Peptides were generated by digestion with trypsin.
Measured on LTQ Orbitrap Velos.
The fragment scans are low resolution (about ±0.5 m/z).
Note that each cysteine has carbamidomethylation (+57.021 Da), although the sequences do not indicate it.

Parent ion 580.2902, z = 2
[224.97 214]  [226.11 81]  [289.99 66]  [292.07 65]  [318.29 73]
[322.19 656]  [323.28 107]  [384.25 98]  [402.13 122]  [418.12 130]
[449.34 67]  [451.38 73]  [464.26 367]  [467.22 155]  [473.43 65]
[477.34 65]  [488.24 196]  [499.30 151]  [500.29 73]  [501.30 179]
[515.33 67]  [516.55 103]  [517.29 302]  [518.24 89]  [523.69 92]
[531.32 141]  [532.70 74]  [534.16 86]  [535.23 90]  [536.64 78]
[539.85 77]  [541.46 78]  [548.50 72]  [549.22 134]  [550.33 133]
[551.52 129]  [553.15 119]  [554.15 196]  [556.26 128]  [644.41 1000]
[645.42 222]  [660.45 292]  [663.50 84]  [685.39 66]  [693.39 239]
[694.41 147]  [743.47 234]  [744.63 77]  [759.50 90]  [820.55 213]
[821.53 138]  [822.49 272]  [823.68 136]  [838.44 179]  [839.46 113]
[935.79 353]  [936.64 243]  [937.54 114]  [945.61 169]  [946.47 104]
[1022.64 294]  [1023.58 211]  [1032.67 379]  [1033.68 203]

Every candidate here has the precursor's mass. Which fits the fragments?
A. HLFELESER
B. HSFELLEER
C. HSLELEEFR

Selected: C, HSLELEEFR.

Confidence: very strong
Peak annotations:
y(2)+ 322.19
y(7)+ 935.79
y(8)+ 1022.64
y(6)+ 822.49
y(7)+ M+1 936.64
y(5)+ 693.39
b(2)+ 224.97
b(7)-H2O+ 820.55
y(8)+ M+1 1023.58
b(7)+ 838.44
b(4)+ 467.22
b(7)-H2O+ M+1 821.53
y(6)+ M+1 823.68
b(7)+ M+1 839.46
y(3)+ 451.38
b(4)-H2O+ 449.34